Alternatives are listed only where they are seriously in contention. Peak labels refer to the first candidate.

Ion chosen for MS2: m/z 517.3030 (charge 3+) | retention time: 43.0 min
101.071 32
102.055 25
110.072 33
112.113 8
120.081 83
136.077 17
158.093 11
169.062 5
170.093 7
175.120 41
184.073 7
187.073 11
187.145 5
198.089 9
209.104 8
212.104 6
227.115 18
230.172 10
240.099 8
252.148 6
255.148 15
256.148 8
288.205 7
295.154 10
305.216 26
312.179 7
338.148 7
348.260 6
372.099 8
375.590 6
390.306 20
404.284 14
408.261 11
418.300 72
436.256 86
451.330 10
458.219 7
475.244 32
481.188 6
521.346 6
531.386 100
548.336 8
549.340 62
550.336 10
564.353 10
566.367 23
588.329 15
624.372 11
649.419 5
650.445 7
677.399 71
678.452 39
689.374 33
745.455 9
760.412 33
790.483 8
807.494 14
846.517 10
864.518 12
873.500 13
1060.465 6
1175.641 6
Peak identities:
| m/z | ion |
|---|---|
| 175.12 | y1 +R |
| 312.18 | y2 +H |
| 475.24 | y3 +Y |
| 588.33 | y4 +L |
| 689.37 | y5 +T |
| 760.41 | y6 +A |
| 873.50 | y7 +L |
| 436.26 | b1 +[TMTpro]-M |
| 549.34 | b2 +L |
| 677.40 | b3 +Q |
| 790.48 | b4 +L |
| 158.09 | y1-17 |
| 295.15 | y2-17 |
| 458.22 | y3-17 |
| 408.26 | a1 |
| 521.35 | a2 |
| 101.07 | imm(Q) |
| 110.07 | imm(H) |
| 136.08 | imm(Y) |
| 305.22 | cleaved tag |
ID: [TMTpro]-MLQLATLYHR (prob. 0.99)
Modifications: a TMTpro tag on the N-terminus | Elemental formula: C64[13C]7H117N17[15N]2O17S | Monoisotopic mass: 1548.8771 Da | Precursor mass error: +6.5 ppm | Backbone bonds with an ion: 9 of 9 | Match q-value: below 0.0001 | Source protein: Nesprin-1 (Syne1, Q6ZWR6) | Position in protein: 4750-4759 | Species: Mus musculus | Order not shown by the fragments: none

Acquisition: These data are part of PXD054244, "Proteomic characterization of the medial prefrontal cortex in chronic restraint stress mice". Taxon: Mus musculus. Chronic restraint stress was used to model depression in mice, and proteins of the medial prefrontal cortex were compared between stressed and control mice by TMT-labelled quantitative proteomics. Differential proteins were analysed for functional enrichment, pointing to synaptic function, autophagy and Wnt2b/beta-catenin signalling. Digestion enzyme: trypsin. For these measurements the instrument was Orbitrap Fusion Lumos.